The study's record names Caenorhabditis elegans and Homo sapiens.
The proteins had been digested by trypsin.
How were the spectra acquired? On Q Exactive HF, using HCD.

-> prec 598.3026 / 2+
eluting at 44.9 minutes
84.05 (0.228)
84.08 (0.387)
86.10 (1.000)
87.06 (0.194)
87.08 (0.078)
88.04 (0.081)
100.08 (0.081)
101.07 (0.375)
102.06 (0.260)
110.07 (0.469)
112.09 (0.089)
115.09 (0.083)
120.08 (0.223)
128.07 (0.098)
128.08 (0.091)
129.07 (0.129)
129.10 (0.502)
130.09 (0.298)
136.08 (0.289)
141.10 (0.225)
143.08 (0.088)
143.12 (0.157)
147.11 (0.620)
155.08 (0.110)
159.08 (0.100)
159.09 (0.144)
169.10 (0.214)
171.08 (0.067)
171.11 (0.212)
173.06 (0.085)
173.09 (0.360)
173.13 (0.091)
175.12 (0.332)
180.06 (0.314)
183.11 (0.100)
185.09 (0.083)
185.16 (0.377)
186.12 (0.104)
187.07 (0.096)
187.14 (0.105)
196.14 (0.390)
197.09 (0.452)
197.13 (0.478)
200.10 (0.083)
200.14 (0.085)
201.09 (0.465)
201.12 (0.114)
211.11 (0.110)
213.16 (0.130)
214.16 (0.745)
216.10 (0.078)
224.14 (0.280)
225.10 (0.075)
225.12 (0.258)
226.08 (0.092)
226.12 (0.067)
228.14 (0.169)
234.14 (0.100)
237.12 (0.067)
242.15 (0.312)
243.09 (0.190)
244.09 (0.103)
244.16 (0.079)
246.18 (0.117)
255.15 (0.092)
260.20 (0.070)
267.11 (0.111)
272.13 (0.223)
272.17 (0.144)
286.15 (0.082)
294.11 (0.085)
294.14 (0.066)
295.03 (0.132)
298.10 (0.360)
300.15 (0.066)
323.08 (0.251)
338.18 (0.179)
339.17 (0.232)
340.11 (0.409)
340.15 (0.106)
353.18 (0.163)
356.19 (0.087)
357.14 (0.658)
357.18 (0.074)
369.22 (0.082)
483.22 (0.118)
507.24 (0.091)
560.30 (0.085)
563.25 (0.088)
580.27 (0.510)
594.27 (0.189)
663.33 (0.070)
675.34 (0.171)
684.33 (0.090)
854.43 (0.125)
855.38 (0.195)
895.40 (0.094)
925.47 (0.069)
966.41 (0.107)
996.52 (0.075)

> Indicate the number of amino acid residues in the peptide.
The peptide is 11 residues long.

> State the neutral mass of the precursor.
A neutral mass of 1194.591 Da follows from (m/z − 1.00728) × 2.

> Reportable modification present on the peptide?
No reportable modification.

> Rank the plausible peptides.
{"VLQNFSSDASK": "99%"}

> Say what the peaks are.
* 147.11 = y1
* 234.14 = y2
* 507.24 = y5
* 594.27 = y6
* 855.38 = y8
* 213.16 = b2
* 129.10 = y1-H2O
* 130.09 = y1-NH3
* 966.41 = y9-NH3
* 483.22 = y9-H2O²⁺
* 185.16 = a2
* 84.05 = immonium Q-NH3
* 84.08 = immonium K-NH3
* 86.10 = immonium L/I
* 87.06 = immonium N
* 88.04 = immonium D
* 101.07 = immonium Q
* 120.08 = immonium F

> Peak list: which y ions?
y1, y2, y5, y6 and y8.